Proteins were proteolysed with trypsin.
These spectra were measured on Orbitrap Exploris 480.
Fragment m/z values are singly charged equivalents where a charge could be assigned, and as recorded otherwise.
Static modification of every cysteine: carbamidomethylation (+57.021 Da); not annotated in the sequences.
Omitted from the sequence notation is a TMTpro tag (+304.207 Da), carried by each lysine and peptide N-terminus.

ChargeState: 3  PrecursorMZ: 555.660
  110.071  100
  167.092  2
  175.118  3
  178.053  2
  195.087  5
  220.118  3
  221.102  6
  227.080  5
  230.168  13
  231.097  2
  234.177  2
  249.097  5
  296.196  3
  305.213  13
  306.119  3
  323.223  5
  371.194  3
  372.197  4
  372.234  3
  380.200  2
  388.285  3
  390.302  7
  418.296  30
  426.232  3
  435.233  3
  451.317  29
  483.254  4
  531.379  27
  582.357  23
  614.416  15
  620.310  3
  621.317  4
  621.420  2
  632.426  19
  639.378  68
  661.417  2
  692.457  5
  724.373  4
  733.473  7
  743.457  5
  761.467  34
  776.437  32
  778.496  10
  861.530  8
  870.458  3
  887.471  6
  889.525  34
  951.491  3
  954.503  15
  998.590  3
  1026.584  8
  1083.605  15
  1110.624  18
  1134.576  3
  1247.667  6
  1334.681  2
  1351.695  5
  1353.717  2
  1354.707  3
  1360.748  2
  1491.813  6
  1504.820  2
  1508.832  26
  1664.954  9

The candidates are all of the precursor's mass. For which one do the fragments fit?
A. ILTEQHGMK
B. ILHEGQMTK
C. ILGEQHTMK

Candidate A, ILTEQHGMK. For the b and y ions, the match counts are 13 for A, 5 for B and 7 for C.

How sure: very high, 99%
Peak annotations: immonium H (110.071), internal HG-CO (167.092), internal HG (195.087), internal TE (231.097), intact tag (305.213), a1 (390.302), b1 (418.296), y1 (451.317), b2 (531.379), y2 (582.357), b3-H2O (614.416), b3 (632.426), y3 (639.378), a4 (733.473), b4-H2O (743.457), b4 (761.467), y4 (776.437), a5 (861.530), y5-NH3 (887.471), b5 (889.525), a6 (998.590), b6 (1026.584), b7 (1083.605), y7 (1134.576), y8 (1247.667), precursor (1664.954)